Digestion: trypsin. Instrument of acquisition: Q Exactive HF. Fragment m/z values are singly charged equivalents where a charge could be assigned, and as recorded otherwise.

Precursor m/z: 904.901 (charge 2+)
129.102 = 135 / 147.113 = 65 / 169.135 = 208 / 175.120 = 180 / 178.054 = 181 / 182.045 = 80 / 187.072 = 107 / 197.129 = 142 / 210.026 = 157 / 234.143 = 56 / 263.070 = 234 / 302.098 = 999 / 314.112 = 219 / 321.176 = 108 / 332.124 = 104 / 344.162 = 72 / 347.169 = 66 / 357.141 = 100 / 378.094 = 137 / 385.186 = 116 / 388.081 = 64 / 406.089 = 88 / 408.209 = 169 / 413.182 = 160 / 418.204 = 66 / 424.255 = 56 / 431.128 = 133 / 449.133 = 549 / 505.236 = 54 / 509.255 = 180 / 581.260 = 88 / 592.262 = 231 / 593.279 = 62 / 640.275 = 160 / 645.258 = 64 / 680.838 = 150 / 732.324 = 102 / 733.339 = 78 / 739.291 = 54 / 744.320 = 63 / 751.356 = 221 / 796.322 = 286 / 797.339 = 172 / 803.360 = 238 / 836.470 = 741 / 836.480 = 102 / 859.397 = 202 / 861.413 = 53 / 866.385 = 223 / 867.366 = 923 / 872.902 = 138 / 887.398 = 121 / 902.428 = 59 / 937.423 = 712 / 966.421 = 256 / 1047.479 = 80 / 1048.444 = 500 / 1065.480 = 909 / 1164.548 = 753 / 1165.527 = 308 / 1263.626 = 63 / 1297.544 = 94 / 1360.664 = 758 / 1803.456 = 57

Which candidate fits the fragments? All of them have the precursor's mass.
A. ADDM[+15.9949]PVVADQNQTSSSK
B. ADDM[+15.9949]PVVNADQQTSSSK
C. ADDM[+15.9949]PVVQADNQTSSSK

C: ADDM[+15.9949]PVVQADNQTSSSK.

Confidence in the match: 0.99
Matched peaks: 147.113 = y1, 234.143 = y2, 321.176 = y3, 408.209 = y4, 509.255 = y5, 751.356 = y7, 866.385 = y8, 937.423 = y9, 1065.480 = y10, 1164.548 = y11, 1263.626 = y12, 1360.664 = y13, 680.838 = y13(2+), 187.072 = b2, 302.098 = b3, 449.133 = b4, 645.258 = b6, 744.320 = b7, 129.102 = y1-H2O, 733.339 = y7-H2O, 1047.479 = y10-H2O, 1048.444 = y10-NH3, 803.360 = y15-NH3(2+), 431.128 = b4-H2O, 581.260 = b6-CH4SO, 872.902 = precursor-CH4SO(2+), 169.135 = internal PV-CO, 197.129 = internal PV, 263.070 = internal DM[+15.9949], 344.162 = internal M[+15.9949]PV, 378.094 = internal DDM[+15.9949], 424.255 = internal PVVQ